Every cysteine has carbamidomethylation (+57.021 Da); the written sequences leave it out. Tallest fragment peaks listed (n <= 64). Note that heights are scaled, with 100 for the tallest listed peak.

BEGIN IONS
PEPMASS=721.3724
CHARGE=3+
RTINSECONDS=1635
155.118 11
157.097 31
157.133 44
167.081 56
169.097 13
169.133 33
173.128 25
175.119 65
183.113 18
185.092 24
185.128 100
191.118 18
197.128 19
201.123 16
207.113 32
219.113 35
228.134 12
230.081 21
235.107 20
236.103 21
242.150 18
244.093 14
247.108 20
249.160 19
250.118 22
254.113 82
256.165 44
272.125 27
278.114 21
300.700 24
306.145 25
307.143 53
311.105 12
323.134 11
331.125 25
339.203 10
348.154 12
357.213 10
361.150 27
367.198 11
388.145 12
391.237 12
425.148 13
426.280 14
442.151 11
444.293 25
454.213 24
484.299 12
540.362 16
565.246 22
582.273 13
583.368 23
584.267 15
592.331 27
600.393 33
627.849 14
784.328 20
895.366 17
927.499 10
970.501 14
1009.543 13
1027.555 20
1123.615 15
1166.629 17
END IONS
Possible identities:
#1 PSSINYM(ox)VAPVTGNDVGIRR	0.90
Elemental formula: C92H152N28O30S | Mass error: +0.2 ppm | Intensity explained: 34% | Cleavages seen: 6 of 19 | Taxon: Homo sapiens | Neutral mass: 2161.095 Da
Assigned peaks: 157.097 = a2; 167.081 = b2-H2O; 175.119 = y1; 185.092 = b2; 254.113 = b3-H2O; 272.125 = b3; 300.700 = y5^2; 367.198 = b4-H2O; 388.145 = TGND internal; 425.148 = NYM(ox) internal; 426.280 = VGIR internal; 484.299 = y4-NH3; 583.368 = y5-NH3; 584.267 = PVTGND internal; 592.331 = y11^2; 600.393 = y5; 627.849 = y12^2; 970.501 = y9-NH3; 1166.629 = y11-NH3

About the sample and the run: The sample was prepared from Homo sapiens. Proteins were digested with trypsin. Fragmentation = HCD.